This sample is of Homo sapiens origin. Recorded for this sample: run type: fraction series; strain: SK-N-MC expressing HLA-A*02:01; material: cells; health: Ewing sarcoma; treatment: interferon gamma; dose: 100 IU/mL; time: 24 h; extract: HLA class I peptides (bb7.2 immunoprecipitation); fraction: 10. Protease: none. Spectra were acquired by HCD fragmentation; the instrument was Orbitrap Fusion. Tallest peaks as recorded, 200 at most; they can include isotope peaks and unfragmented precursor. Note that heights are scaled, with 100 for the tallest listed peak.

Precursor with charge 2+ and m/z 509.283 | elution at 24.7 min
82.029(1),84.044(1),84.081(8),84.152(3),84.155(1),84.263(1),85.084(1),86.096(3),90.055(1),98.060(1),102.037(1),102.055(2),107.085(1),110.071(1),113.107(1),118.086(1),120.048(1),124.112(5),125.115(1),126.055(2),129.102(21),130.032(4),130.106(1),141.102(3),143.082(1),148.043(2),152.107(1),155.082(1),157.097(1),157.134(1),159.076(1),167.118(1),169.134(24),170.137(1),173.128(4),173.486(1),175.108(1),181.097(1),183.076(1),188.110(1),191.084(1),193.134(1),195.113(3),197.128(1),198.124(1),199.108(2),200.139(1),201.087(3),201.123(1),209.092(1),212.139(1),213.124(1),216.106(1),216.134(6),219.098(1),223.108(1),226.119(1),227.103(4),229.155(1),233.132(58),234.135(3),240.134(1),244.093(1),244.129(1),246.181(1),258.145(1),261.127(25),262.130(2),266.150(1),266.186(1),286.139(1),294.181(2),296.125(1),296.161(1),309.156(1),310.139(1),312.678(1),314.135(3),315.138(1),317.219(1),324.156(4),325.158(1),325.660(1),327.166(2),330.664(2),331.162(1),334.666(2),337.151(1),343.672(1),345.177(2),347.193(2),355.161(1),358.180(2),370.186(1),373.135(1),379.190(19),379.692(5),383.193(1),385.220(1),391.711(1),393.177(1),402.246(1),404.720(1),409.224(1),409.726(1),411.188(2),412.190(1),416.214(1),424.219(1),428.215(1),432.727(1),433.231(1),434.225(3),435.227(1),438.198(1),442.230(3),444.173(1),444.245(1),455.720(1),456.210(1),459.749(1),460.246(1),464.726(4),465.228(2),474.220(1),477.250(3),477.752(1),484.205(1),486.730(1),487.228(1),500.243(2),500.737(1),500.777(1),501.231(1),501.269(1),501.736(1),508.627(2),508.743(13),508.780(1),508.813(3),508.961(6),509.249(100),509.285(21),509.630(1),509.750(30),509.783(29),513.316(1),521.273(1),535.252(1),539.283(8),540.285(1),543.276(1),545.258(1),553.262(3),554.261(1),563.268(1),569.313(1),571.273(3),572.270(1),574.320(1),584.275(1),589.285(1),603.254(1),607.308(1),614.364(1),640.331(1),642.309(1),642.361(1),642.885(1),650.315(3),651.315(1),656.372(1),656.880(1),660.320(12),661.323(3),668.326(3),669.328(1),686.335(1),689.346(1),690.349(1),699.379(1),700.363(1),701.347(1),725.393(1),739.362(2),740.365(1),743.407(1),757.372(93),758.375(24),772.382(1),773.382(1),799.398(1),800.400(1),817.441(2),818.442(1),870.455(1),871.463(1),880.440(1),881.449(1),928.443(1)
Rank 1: SLKDQEAKV
ID confidence: fair
Other possibilities: none
Identified fragments:
y1+: 118.086
y2+: 246.181
y3+: 317.219
y5+: 574.320
y6+: 689.346
y6++: 345.177
y7+: 817.441
y7++: 409.224
b2+: 201.123
b4+: 444.245
b6+: 701.347
b7+: 772.382
y2-NH3+: 229.155
b8-NH3++: 442.230
a2+: 173.128
prec++: 509.285
imm(E-H2O): 84.044
imm(K-NH3): 84.081
imm(L/I): 86.096
imm(E): 102.055
y7++ isotope: 409.726
y6+ isotope: 690.349
b7+ isotope: 773.382
y7+ isotope: 818.442